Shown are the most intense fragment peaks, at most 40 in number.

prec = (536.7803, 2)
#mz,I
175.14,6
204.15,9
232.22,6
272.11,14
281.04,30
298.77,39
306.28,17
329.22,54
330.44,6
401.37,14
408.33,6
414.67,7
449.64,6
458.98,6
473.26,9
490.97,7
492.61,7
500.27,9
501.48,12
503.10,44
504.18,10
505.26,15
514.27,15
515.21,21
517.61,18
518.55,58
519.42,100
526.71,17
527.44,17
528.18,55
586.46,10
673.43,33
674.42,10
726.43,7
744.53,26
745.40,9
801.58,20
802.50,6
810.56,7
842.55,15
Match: (+57.02)-VDKSAADGPR
Assignment confidence: 85%
Theoretical neutral mass: 1071.5309 Da | Matched intensity: 37% | Bond coverage: 6 of 9
What each peak is: 175.14 y1 +R | 329.22 y3 +GP | 515.21 y5 +AD | 586.46 y6 +A | 673.43 y7 +S | 458.98 y9^2+ +DK | 744.53 b7 | 726.43 b7-H2O | 272.11 b2 or y2 | 401.37 y8^2+ or b8^2+ | 801.58 y8 or b8 | 528.18 prec-H2O^2+ | 674.42 y7 iso1 | 745.40 b7 iso1

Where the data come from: Taxon: Mus musculus. Sample conditions: run type: fraction series; material: bone marrow-derived macrophage conditioned medium; medium: serum-free medium; time: 24 hours culture; extract: SDS-PAGE gel slices, in-gel trypsin digest. The proteins underwent trypsin digestion. Mass spectrometer used: LTQ Orbitrap. Fragment tolerance: 0.5 m/z.